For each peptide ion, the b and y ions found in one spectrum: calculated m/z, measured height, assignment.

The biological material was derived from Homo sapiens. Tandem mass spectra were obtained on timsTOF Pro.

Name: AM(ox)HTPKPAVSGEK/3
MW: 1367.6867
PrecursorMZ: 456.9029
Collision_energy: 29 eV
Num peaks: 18
276.16 47 y2
333.18 49 y3
341.67 61 b6++
344.19 64 y7++
356.14 51 b3
390.20 38 b7++
420.21 98 y4
456.76 26 y9++
457.19 56 b4
475.25 54 b9++
507.28 44 y10++
519.28 51 y5
554.24 50 b5
590.31 100 y6
687.37 39 y7
815.46 58 y8
912.51 86 y9
1013.56 8 y10

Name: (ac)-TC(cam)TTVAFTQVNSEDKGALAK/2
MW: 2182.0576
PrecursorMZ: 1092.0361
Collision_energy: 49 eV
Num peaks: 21
218.15 46 y2
304.10 40 b2
331.23 35 y3
405.14 35 b3
459.29 10 y5
506.19 98 b4
587.39 46 y6
605.26 100 b5
676.30 61 b6
702.41 8 y7
823.37 31 b7
831.46 25 y8
918.49 47 y9
924.41 40 b8
1032.53 39 y10
1131.60 8 y11
1151.54 19 b10
1259.66 43 y12
1360.71 20 y13
1507.78 28 y14
1578.81 62 y15

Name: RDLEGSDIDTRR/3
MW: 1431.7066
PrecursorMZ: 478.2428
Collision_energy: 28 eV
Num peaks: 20
216.64 95 y3++
272.14 46 b2
274.15 85 y4++
330.69 70 y5++
331.22 37 y2
385.22 98 b3
388.21 70 y6++
432.27 46 y3
501.23 46 b9++
514.26 63 b4
524.75 63 y9++
547.29 19 y4
571.28 62 b5
629.80 66 b11++
638.81 29 y11++
658.32 18 b6
773.34 100 b7
775.41 43 y6
1001.45 61 b9
1102.50 11 b10

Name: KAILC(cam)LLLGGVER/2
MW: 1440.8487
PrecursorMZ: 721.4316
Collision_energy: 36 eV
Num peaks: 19
200.14 30 b2
304.16 14 y2
313.22 41 b3
403.23 32 y3
426.31 63 b4
460.25 36 y4
517.27 87 y5
586.34 44 b5
630.36 82 y6
699.42 39 b6
743.44 63 y7
812.51 65 b7
856.53 100 y8
925.59 44 b8
1016.56 68 y9
1039.63 6 b10
1129.64 23 y10
1242.72 14 y11
1313.76 15 y12

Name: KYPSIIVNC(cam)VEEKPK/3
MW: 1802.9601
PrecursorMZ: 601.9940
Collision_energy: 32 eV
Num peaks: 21
244.17 28 y2
292.17 41 b2
372.26 15 y3
476.25 28 b4
501.30 30 y4
502.25 44 y8++
551.78 47 y9++
589.33 95 b5
630.35 100 y5
702.42 53 b6
708.38 28 y12++
729.41 46 y6
756.91 43 y13++
801.49 40 b7
838.44 41 y14++
889.44 14 y7
915.53 30 b8
1003.49 32 y8
1075.56 13 b9
1102.56 27 y9
1215.64 15 y10